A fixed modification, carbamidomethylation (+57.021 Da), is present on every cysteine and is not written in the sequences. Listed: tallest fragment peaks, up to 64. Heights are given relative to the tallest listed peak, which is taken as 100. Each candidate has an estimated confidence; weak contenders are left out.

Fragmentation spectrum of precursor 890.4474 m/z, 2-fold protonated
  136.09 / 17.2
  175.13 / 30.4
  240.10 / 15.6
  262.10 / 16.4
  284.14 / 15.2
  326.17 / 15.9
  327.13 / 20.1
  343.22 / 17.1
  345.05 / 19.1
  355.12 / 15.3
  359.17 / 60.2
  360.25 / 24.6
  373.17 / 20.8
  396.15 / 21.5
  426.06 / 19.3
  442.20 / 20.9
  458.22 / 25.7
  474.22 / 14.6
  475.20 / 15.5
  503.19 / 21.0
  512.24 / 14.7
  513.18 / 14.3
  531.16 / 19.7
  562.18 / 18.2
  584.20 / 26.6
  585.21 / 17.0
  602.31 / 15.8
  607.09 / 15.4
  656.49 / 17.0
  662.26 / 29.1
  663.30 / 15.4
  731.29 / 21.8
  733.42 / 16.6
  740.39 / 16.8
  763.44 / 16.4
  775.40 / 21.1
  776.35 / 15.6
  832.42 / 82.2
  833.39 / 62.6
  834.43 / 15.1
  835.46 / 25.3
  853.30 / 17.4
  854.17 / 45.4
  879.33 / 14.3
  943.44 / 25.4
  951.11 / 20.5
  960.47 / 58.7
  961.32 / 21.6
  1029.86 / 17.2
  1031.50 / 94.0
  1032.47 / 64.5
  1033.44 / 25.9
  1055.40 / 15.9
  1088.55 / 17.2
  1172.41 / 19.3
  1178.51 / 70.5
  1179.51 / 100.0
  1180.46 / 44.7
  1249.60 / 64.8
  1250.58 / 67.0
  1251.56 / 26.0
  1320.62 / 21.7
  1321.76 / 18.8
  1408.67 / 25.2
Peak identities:
ion	m/z
y1	175.13
b3-18	240.10
a4	345.05
b4-18	355.12
y3	359.17
b4	373.17
b5-18	442.20
y4	474.22
a6	503.19
b6	531.16
b7-18	584.20
b7	602.31
y6	662.26
y6 isotope	663.30
b8-18	731.29
y7	775.40
y8	832.42
y9-17	943.44
y9	960.47
y9 isotope	961.32
y10	1031.50
y10 isotope	1032.47
y11	1178.51
y12	1249.60
y13	1320.62
y13 isotope	1321.76
Likeliest peptide: GSLDSAAFAQGLSTDALR
Chance of being right: 0.99
Molecular formula: C75H122N22O28
Monoisotopic mass: 1778.8799 Da
Error: +0.2 ppm
Explained intensity: 49%
Protein: Methyl-accepting chemotaxis sensory transducer (Tery_3246, Q10ZG4)
Residues: 835-852
Protein's organism: Trichodesmium erythraeum
Neutral mass: 1778.880 Da
Order taken from the database: G1-D4, S13-T14, A16-L17

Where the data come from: Species sampled: Trichodesmium erythraeum IMS101. Trichodesmium erythraeum IMS101 was grown under replete, iron-limited, phosphorus-limited and Fe/P co-limited conditions. Cell lines had been selected under 380 or 750 ppm CO2 for about 7 years. The study compares label-free proteomes across nutrient and CO2 treatments with three biological replicates each. Sample conditions: strain: IMS101. Digestion of the proteins employed trypsin. Instrument | Orbitrap Fusion. Low-resolution MS/MS; allow 0.5 m/z on fragment masses.